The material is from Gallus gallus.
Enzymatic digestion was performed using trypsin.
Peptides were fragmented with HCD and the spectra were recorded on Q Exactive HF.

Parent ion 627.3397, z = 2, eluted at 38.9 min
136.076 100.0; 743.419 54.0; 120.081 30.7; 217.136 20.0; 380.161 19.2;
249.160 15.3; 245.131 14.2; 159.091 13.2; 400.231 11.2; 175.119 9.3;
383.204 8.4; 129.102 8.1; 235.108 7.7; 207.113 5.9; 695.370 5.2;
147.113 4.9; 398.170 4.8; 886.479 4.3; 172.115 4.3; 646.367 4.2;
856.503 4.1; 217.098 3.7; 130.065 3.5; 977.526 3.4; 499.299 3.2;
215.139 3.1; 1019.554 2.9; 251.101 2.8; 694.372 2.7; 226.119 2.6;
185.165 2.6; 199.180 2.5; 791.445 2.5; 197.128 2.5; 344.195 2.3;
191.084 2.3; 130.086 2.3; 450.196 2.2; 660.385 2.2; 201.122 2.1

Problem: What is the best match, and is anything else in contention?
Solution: FSYLPFVPQR [99%]

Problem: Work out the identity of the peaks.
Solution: {"120.081": "imm F", "136.076": "imm Y", "175.119": "y1", "197.128": "int. VP", "207.113": "a2", "217.098": "b2-18", "226.119": "int. PQ", "235.108": "b2", "245.131": "int. PF", "251.101": "int. SY", "344.195": "int. PFV", "380.161": "b3-18", "383.204": "y3-17", "398.170": "b3", "400.231": "y3", "499.299": "y4", "646.367": "y5", "743.419": "y6", "856.503": "y7"}

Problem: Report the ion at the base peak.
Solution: The peak at m/z 136.076 is imm Y: the immonium ion of tyrosine.

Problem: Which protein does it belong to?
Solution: MHC class II antigen alpha (B-LA, E9M255), residues 174 to 183 (shared; other genes: 10).

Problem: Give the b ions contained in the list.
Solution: b2 and b3.